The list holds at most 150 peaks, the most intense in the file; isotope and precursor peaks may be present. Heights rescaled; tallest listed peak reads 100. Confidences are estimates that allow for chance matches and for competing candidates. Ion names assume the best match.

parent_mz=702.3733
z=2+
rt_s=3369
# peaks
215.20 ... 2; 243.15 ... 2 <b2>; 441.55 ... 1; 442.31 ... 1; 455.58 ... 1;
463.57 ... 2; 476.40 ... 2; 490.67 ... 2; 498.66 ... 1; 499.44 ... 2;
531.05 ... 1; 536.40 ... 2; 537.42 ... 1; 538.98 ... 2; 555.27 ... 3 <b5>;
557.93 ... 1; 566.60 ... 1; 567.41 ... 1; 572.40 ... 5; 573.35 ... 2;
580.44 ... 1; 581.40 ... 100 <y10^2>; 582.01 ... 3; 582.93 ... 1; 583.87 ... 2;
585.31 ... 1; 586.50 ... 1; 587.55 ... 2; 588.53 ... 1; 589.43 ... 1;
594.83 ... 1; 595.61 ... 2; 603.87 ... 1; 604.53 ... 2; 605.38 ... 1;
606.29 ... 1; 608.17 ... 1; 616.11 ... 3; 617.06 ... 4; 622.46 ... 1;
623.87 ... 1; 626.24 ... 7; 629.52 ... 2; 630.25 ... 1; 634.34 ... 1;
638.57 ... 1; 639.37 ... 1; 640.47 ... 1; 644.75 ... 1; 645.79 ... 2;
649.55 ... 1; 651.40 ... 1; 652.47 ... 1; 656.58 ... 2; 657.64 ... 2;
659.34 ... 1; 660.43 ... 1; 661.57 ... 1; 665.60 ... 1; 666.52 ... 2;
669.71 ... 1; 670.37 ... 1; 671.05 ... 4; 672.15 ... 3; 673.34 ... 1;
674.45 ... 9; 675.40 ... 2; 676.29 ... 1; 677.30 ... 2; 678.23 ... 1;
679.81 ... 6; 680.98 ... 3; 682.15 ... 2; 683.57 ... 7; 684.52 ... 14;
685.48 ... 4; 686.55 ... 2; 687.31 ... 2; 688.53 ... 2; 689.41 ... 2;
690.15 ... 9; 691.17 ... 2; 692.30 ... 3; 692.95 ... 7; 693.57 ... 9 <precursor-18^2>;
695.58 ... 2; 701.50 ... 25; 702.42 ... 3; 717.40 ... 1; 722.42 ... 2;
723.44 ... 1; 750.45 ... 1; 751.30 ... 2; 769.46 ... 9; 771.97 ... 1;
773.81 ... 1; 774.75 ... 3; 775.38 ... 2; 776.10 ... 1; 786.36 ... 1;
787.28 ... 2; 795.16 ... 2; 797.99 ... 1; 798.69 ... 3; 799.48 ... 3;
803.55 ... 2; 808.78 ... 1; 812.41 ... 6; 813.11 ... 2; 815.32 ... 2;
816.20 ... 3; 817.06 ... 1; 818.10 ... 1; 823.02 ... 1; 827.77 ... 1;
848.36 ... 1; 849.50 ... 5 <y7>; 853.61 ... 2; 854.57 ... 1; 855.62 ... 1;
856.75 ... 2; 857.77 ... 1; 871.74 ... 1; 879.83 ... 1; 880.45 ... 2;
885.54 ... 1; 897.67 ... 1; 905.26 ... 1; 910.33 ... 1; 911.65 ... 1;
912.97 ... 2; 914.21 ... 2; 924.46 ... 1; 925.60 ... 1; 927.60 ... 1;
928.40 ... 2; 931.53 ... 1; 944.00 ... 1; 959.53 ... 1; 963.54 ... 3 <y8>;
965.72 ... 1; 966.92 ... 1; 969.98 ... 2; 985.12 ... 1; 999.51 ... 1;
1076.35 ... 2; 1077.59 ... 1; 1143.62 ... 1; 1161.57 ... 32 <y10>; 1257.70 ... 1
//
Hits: {"IEPTNPLYTLDK": 0.98}
Modified residues: none | Formula: C64H102N14O21 | Error: -1.7 ppm | Matched intensity: 33% | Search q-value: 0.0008 | Protein's organism: Bacteroides thetaiotaomicron | Observed mass: 1402.732 Da

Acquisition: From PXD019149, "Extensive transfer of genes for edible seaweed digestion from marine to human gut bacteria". The analysed material came from Bacteroides thetaiotaomicron. Conditions of this sample: strain: 3731. Digestion enzyme: trypsin. These are CID spectra acquired on LTQ Orbitrap Classic. Fragment tolerance: 0.5 m/z.